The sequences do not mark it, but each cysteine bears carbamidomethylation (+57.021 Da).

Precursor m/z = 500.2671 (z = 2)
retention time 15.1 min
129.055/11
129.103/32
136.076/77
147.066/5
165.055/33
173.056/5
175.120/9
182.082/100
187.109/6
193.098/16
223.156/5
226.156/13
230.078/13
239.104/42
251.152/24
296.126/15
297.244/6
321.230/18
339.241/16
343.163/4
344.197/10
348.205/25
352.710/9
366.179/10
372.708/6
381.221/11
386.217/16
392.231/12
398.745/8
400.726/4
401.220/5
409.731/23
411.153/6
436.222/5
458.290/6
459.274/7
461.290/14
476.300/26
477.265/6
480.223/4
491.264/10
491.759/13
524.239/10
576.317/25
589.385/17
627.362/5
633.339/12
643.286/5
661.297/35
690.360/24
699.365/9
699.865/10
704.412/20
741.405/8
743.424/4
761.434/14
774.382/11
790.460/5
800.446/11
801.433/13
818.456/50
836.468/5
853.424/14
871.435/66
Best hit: KPLHLDGGY - 99%
Elemental formula: C46H70N12O13
Error: +1.1 ppm
Explained intensity: 79%
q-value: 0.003
Protein: Histone-lysine N-methyltransferase SETD5 (SETD5, Q9C0A6)
Location: 1010-1018
Peptide ends: one end was not made by the enzyme
Order taken from the database: none
Assignments: 136.08 = imm Y, 173.06 = internal-DG, 182.08 = y1, 223.16 = internal-LH-CO, 226.16 = b2, 230.08 = internal-DGG, 239.10 = y2, 251.15 = internal-LH, 296.13 = y3, 321.23 = b3-H2O, 339.24 = b3, 343.16 = internal-LDGG, 344.20 = b6-NH3²⁺, 348.21 = internal-PLH, 352.71 = b6²⁺, 366.18 = internal-HLD, 372.71 = b7-NH3²⁺, 381.22 = b7²⁺, 400.73 = b8-H2O²⁺, 401.22 = b8-NH3²⁺, 409.73 = b8²⁺, 411.15 = y4, 436.22 = y8²⁺, 458.29 = b4-H2O, 459.27 = b4-NH3, 461.29 = internal-PLHL, 476.30 = b4, 491.26 = prec-H2O²⁺, 491.76 = prec-NH3²⁺, 524.24 = y5, 576.32 = internal-PLHLD, 589.39 = b5, 633.34 = internal-PLHLDG, 643.29 = y6-H2O, 661.30 = y6, 704.41 = b6, 743.42 = b7-H2O, 761.43 = b7, 774.38 = y7, 790.46 = a8, 800.45 = b8-H2O, 801.43 = b8-NH3, 818.46 = b8, 853.42 = y8-H2O, 871.44 = y8

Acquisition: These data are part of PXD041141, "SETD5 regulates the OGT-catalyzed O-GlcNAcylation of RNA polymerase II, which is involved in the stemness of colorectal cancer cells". The sample was prepared from Homo sapiens. Anti-FLAG immunoprecipitation of SETD5, SDS-PAGE band excision, in-gel tryptic digestion; nanoLC C18 on an Orbitrap Fusion Lumos with HCD and oxonium-ion-triggered EThcD, data-dependent acquisition. Sample conditions: strain: HEK293T; material: cells, anti-FLAG immunoprecipitate (SETD5 gel band); genotype: Flag-SETD5 and OGT overexpression; treatment: Thiamet-G (OGA inhibitor); extract: anti-FLAG immunoprecipitation, in-gel tryptic digest. The enzyme used for digestion was trypsin. Fragment spectra were generated by HCD and measured on Orbitrap Fusion Lumos.